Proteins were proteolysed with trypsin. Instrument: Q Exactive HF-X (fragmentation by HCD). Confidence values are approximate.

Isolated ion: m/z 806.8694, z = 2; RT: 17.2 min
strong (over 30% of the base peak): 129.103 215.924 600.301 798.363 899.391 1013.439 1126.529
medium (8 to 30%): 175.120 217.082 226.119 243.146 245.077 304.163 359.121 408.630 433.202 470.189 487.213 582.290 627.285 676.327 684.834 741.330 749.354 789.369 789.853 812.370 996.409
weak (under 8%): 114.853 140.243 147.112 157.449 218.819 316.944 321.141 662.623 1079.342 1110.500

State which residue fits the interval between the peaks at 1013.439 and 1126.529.
The match is leucine or isoleucine (L/I): gap 113.090, residue mass 113.084.

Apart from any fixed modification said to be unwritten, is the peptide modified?
None to report.

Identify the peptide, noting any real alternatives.
1. DENKLNSANGHEER: high, 99%

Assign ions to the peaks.
m/z 175.120: y1+
m/z 217.082: a2+
m/z 243.146: int NK
m/z 245.077: b2+
m/z 304.163: y2+
m/z 359.121: b3+
m/z 433.202: y3+
m/z 470.189: b4-NH3+
m/z 487.213: b4+
m/z 582.290: b5-H2O+
m/z 600.301: b5+
m/z 627.285: y5+
m/z 676.327: y12-NH3++
m/z 684.834: y12++
m/z 741.330: y6+
m/z 749.354: y13++
m/z 798.363: prec-NH3++
m/z 812.370: y7+
m/z 899.391: y8+
m/z 996.409: y9-NH3+
m/z 1013.439: y9+
m/z 1126.529: y10+

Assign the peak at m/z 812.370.
m/z 812.370 is due to y7+, that is, the last 7 residues (ANGHEER), charge 1+.

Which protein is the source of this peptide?
RNA-binding protein 39 (Rbm39, Q8VH51), residues 18 to 31.

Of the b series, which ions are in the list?
b2, b3, b4 and b5.